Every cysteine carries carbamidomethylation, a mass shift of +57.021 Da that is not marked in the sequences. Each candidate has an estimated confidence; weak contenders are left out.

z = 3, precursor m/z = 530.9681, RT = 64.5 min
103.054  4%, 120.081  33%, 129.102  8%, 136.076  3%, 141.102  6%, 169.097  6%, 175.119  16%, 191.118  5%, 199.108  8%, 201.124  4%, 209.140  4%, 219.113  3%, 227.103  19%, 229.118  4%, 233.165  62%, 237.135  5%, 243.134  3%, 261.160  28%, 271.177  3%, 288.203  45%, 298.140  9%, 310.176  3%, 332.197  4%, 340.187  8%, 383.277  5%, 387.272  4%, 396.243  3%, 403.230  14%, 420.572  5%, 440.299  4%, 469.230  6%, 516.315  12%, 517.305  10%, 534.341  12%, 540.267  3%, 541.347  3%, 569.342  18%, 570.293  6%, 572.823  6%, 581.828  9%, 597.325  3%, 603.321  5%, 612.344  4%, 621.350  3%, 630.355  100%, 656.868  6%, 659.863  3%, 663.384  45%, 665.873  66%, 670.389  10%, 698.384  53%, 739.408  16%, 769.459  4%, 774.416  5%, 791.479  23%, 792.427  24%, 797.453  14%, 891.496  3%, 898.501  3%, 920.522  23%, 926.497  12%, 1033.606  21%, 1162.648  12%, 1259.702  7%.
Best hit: LFAPELEKEFVIR (0.99)
Matched intensity: 73%
Backbone bonds with an ion: 12 of 12
Protein: Selenocysteine-specific translation elongation factor (SMUL_2909, A0AA86E0T3)
Position in protein: 210-222
Measured neutral mass: 1589.882 Da
Order taken from the database: none
Matched peaks: y10++ (630.355), y11++ (665.873), a2 (233.165), y2 (288.203), y5 (663.384), F immonium (120.081), b2 (261.160), y7 (920.522), y6 (791.479), y8 (1033.606), internal PE (227.103), y1 (175.119), y12++ (739.408), y9 (1162.648), y4 (534.341), y8++ (517.305), internal APE (298.140), y9++ (581.828), internal PEL (340.187), internal PE-CO (199.108), y10 (1259.702), internal AP (169.097), y11-H2O++ (656.868), internal PELE (469.230), internal AP-CO (141.102), y9-H2O++ (572.823), y10+++ (420.572), internal FA-CO (191.118), b3 (332.197), y3 (387.272), internal FA (219.113), y2-NH3 (271.177), y6++ (396.243), internal EL (243.134), y10-H2O++ (621.350), internal PELEK (597.325)

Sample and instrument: The study's record names Sulfurospirillum multivorans and Sulfurospirillum cavolei NBRC 109482. Sample conditions: material: cells; extract: crude extract, short SDS gel cleanup. The digestion used trypsin. Fragmentation was carried out by HCD, with Orbitrap Fusion as the instrument.